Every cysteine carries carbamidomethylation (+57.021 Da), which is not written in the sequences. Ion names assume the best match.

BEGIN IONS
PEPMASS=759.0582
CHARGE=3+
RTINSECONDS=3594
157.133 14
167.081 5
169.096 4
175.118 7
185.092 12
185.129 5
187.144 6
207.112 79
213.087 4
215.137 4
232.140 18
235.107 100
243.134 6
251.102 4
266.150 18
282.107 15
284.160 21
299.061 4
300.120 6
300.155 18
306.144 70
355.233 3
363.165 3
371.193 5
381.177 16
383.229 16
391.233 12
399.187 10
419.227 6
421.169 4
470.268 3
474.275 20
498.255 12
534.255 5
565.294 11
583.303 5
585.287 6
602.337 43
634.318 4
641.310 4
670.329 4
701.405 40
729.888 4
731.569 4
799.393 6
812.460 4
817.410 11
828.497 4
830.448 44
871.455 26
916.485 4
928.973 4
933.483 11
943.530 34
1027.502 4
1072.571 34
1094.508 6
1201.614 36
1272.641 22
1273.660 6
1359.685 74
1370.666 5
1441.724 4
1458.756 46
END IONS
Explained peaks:
157.13,int. AI-CO
167.08,int. PS-H2O
175.12,y1+
185.09,int. PS
185.13,int. AI
207.11,a2+
213.09,int. DP
215.14,int. EL-CO
232.14,y2+
235.11,b2+
243.13,int. EL
266.15,int. PSV-H2O
282.11,int. DPS-H2O
284.16,int. PSV
300.12,int. DPS
300.16,int. AID
306.14,b3+
371.19,int. AAID
383.23,int. PSVV
391.23,a4+
399.19,int. DPSV
419.23,b4+
470.27,int. VQK(+114.04)
474.28,y3+
534.26,b5+
602.34,y4+
701.41,y5+
799.39,b8-H2O+
817.41,b8+
830.45,y6+
871.46,y15++
928.97,y16++
943.53,y7+
1072.57,y8+
1201.61,y9+
1272.64,y10+
1359.69,y11+
1441.72,y12-NH3+
1458.76,y12+
Sequence: YAAIDPSVVSAEELEVQK(+114.04)GR - 0.99
Elemental formula: C98H159N27O35
Precursor mass error: +1.6 ppm
Intensity explained: 86%
Bond coverage: 16 of 19
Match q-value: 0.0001
Protein match: Maspardin (Spg21, Q9CQC8)
Taxon: Mus musculus
Measured neutral mass: 2274.153 Da

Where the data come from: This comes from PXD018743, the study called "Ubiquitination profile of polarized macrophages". The analysed material came from Mus musculus. Digestion enzyme: trypsin. Setup: Q Exactive, HCD.